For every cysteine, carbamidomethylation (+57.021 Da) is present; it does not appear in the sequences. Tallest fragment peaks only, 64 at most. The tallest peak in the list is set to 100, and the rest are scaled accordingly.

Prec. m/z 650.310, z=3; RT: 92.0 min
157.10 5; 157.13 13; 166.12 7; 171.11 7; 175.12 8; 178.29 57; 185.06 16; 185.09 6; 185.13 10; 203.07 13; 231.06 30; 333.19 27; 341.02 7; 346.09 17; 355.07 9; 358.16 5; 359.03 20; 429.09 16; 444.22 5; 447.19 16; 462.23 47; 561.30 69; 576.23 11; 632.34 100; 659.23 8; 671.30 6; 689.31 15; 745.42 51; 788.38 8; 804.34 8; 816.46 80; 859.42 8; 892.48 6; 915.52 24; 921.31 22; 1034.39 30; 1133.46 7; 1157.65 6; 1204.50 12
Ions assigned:
- 632.34: y6
- 816.46: y8
- 561.30: y5
- 745.42: y7
- 462.23: y4
- 231.06: b2
- 1034.39: b9
- 333.19: y3
- 915.52: y9
- 921.31: b8
- 346.09: b3
- 447.19: internal DPSF
- 689.31: internal PSFDEL
- 203.07: a2
- 157.13: internal AL-CO
- 1204.50: b11
- 576.23: internal PSFDE
- 185.13: internal AL
- 659.23: b6-H2O
- 175.12: y1
- 171.11: internal VA
- 1133.46: b10
- 1157.65: y11
- 185.09: internal PS
- 444.22: y4-H2O
- 358.16: internal DEL
- 157.10: internal PS-CO
ID: DDDPSFDELVALAVETGR
P(correct): 0.99
Close rivals: none in contention
Theoretical neutral mass: 1947.9062 Da | Share of listed intensity explained: 79% | From protein: PTS system mannose-specific EIIAB component (manX, P69799) | Position in protein: 106-123 | Stretches of unproven order: P4-D7, T16-G17

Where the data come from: The sample derives from Escherichia coli. Recorded for this sample: run type: fraction series; strain: K12; material: affinity pull-down eluate from cell lysate; genotype: SPA-tagged nusG; treatment: anti-FLAG pull-down, bait NusG; extract: sulfo-SDA crosslinked tryptic peptides, peptide size exclusion fraction; fraction: SEC fraction 08. Proteolytic enzyme: trypsin. Data acquired on Orbitrap Fusion Lumos.